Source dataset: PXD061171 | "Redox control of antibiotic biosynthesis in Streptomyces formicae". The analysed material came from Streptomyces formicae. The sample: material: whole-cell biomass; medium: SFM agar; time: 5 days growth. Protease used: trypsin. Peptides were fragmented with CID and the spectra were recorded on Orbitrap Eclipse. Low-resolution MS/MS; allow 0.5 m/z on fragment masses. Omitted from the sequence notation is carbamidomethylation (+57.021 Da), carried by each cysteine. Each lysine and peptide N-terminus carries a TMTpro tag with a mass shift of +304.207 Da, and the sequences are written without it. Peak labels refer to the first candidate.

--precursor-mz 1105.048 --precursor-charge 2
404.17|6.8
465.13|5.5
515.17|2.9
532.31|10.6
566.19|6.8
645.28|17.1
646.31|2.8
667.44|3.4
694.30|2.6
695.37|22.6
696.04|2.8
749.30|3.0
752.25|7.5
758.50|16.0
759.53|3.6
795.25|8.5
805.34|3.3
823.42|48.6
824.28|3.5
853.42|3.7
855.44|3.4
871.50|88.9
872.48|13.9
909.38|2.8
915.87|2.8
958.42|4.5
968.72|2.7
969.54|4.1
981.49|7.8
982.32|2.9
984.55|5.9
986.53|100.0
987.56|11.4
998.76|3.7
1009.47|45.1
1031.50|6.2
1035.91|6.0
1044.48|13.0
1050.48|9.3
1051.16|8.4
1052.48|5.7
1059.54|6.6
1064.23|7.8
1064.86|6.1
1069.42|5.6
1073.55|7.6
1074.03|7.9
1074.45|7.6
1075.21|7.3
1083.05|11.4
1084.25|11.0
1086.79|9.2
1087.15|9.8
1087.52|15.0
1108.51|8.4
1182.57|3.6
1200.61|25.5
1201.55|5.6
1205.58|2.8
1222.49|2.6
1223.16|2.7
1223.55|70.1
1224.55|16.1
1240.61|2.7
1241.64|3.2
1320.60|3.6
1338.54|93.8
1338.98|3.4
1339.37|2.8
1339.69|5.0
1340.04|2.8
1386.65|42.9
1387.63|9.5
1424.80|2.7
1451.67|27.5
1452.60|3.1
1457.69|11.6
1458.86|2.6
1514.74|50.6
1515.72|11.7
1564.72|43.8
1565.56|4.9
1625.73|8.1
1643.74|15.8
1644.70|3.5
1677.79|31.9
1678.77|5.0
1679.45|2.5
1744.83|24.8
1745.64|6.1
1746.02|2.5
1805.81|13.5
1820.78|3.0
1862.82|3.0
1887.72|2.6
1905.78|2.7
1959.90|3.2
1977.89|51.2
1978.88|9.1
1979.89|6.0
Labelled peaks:
y4: 404.17
b1: 465.13
y5-NH3: 515.17
y5: 532.31
b2: 566.19
y6: 645.28
y6 iso1: 646.31
a3: 667.44
b3: 695.37
b4: 752.25
y7: 758.50
y7 iso1: 759.53
a5: 795.25
b5-H2O: 805.34
b5: 823.42
b5 iso1: 824.28
y8-H2O: 853.42
y8: 871.50
y8 iso1: 872.48
y9-NH3: 969.54
a6: 981.49
y9: 986.53
y9 iso1: 987.56
b6: 1009.47
b7: 1108.51
y11-H2O: 1182.57
y11: 1200.61
y11 iso1: 1201.55
b8-H2O: 1205.58
b8: 1223.55
b8 iso1: 1224.55
b9-H2O: 1320.60
b9: 1338.54
y12: 1386.65
y12 iso1: 1387.63
b10: 1451.67
b10 iso1: 1452.60
y13: 1457.69
y13 iso1: 1458.86
y14: 1514.74
y14 iso1: 1515.72
b11: 1564.72
b11 iso1: 1565.56
y15-H2O: 1625.73
y15: 1643.74
y15 iso1: 1644.70
b12: 1677.79
b12 iso1: 1678.77
y16: 1744.83
y16 iso1: 1745.64
b13: 1805.81
b14: 1862.82
b15-H2O: 1959.90
b15: 1977.89
b15 iso1: 1978.88
Leading candidate: CTEGAWVDDILLQGDGR
Probability: 0.99
Also possible: none close
Formula: C88[13C]7H150N24[15N]2O32S; Calculated mass: 2208.0806 Da; Explained intensity: 81%; Cleavages seen: 15 of 16; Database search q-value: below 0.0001; Protein's organism: Streptomyces formicae; Measured neutral mass: 2208.081 Da; Stretches of unproven order: G16-R17